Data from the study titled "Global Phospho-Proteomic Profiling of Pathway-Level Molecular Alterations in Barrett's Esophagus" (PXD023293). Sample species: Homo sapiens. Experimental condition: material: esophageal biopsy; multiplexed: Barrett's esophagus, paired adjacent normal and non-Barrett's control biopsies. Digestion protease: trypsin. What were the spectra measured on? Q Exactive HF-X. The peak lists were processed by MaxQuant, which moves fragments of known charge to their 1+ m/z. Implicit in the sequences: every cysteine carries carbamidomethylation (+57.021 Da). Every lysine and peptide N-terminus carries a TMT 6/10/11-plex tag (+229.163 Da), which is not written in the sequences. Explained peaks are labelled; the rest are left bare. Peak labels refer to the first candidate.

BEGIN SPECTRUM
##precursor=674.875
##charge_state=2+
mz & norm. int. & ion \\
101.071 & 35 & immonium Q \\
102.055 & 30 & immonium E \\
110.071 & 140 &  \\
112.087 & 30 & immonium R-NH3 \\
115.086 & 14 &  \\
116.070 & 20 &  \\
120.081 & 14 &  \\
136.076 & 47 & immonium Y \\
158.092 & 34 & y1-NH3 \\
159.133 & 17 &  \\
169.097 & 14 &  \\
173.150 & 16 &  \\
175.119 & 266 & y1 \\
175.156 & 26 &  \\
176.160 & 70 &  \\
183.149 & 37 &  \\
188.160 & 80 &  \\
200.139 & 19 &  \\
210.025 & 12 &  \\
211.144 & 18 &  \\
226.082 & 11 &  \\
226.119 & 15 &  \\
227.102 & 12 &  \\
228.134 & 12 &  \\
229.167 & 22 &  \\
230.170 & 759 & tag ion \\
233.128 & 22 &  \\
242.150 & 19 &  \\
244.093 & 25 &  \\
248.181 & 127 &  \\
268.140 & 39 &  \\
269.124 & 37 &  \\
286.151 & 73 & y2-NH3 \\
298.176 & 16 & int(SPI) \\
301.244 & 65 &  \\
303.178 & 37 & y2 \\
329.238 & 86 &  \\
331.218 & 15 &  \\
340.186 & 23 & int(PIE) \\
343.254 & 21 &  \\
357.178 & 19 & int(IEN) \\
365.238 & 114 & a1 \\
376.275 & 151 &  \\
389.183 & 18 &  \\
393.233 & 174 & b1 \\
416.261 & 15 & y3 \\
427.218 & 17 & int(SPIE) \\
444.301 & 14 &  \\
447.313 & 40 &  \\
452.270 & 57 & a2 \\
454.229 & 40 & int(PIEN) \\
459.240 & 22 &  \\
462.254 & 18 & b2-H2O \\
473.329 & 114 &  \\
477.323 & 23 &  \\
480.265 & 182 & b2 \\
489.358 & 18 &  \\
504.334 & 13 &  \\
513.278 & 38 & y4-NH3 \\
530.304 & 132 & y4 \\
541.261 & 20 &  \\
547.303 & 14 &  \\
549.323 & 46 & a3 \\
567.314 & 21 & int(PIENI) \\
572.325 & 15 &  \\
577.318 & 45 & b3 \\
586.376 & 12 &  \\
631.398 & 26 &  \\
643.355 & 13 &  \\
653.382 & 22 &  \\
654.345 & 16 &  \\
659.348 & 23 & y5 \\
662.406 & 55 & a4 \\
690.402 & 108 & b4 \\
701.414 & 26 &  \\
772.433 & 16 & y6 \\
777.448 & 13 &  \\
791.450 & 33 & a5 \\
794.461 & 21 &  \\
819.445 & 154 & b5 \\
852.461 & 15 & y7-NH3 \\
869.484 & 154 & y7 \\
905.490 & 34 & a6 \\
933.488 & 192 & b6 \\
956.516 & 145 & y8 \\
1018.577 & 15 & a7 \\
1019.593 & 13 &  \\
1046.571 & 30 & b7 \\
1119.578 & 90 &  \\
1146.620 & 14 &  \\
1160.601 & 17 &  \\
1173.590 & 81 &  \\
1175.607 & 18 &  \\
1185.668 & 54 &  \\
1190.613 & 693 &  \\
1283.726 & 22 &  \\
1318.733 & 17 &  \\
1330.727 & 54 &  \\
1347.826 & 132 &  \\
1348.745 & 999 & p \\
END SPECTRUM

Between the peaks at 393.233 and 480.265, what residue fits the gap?
The spacing comes out at 87.032. That corresponds to serine (S), residue mass 87.032.

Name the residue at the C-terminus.
Arginine, written R.

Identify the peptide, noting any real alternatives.
#1 YSPIENIQR	99%

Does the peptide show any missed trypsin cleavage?
There are none.

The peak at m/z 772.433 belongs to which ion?
The peak at m/z 772.433 belongs to y6, i.e. the last 6 residues (IENIQR), charge 1+.

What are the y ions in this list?
y1, y2, y3, y4, y5, y6, y7 and y8.

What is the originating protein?
Catenin beta-1 (CTNNB1, P35222), residues 604 to 612.